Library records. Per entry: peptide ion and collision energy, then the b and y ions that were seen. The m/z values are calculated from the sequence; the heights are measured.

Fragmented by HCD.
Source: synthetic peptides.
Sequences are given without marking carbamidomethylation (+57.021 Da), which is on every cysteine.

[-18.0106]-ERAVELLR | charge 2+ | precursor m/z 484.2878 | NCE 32
```
* 175.119 ... 999 "y1"
* 268.140 ... 529 "b2"
* 284.148 ... 30 "b5^2"
* 288.203 ... 140 "y2"
* 315.203 ... 40 "y5^2"
* 339.178 ... 40 "b3"
* 340.690 ... 20 "b6^2"
* 401.287 ... 470 "y3"
* 438.246 ... 70 "b4"
* 530.330 ... 619 "y4"
* 567.289 ... 599 "b5"
* 629.398 ... 290 "y5"
* 680.373 ... 639 "b6"
* 700.435 ... 749 "y6"
* 793.457 ... 460 "b7"
```

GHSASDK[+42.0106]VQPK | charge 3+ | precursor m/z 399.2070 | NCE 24
```
* 147.113 ... 100 "y1"
* 195.088 ... 220 "b2"
* 236.150 ... 60 "y4^2"
* 244.166 ... 999 "y2"
* 282.120 ... 90 "b3"
* 321.203 ... 170 "y5^2"
* 353.157 ... 90 "b4"
* 363.164 ... 190 "b7^2"
* 372.224 ... 270 "y3"
* 378.716 ... 30 "y6^2"
* 412.698 ... 40 "b8^2"
* 440.189 ... 100 "b5"
* 471.293 ... 689 "y4"
* 555.216 ... 200 "b6"
* 641.398 ... 120 "y5"
* 725.321 ... 330 "b7"
* 756.425 ... 30 "y6"
* 824.390 ... 80 "b8"
```

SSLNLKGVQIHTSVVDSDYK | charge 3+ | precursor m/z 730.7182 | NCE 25
```
* 147.113 ... 95 "y1"
* 175.071 ... 48 "b2"
* 310.176 ... 714 "y2"
* 402.198 ... 95 "b4"
* 512.235 ... 190 "y4"
* 515.282 ... 95 "b5"
* 575.772 ... 190 "y10^2"
* 589.338 ... 285 "b11^2"
* 639.862 ... 238 "b12^2"
* 683.378 ... 95 "b13^2"
* 726.330 ... 95 "y6"
* 732.912 ... 95 "b14^2"
* 774.389 ... 285 "y14^2"
* 782.446 ... 48 "b15^2"
* 825.399 ... 48 "y7"
* 838.436 ... 238 "y15^2"
* 839.960 ... 285 "b16^2"
* 894.978 ... 143 "y16^2"
* 912.431 ... 238 "y8"
* 927.526 ... 95 "b9"
* 940.989 ... 999 "b18^2"
* 952.000 ... 143 "y17^2"
* 1013.479 ... 333 "y9"
* 1022.521 ... 48 "b19^2"
* 1040.610 ... 190 "b10"
* 1150.537 ... 95 "y10"
```

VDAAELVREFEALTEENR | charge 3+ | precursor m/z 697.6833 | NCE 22
```
* 175.119 ... 10 "y1"
* 215.103 ... 200 "b2"
* 286.140 ... 180 "b3"
* 289.162 ... 70 "y2"
* 324.651 ... 90 "y5^2"
* 357.177 ... 80 "b4"
* 381.193 ... 110 "y6^2"
* 416.712 ... 80 "y7^2"
* 418.204 ... 160 "y3"
* 427.740 ... 30 "b8^2"
* 481.233 ... 20 "y8^2"
* 486.219 ... 60 "b5"
* 492.261 ... 70 "b9^2"
* 547.247 ... 340 "y4"
* 554.767 ... 10 "y9^2"
* 565.796 ... 120 "b10^2"
* 599.304 ... 120 "b6"
* 630.317 ... 539 "b11^2"
* 648.295 ... 999 "y5"
* 665.836 ... 839 "b12^2"
* 698.372 ... 320 "b7"
* 722.378 ... 370 "b13^2"
* 746.873 ... 290 "y12^2"
* 761.379 ... 340 "y6"
* 772.901 ... 260 "b14^2"
* 803.415 ... 390 "y13^2"
* 832.416 ... 330 "y7"
* 837.423 ... 20 "b15^2"
* 854.473 ... 20 "b8"
* 867.936 ... 519 "y14^2"
* 901.944 ... 20 "b16^2"
* 903.455 ... 380 "y15^2"
* 938.974 ... 629 "y16^2"
* 961.458 ... 180 "y8"
* 983.516 ... 100 "b9"
* 996.487 ... 320 "y17^2"
* 1130.584 ... 70 "b10"
* 1330.664 ... 200 "b12"
* 1443.748 ... 60 "b13"
```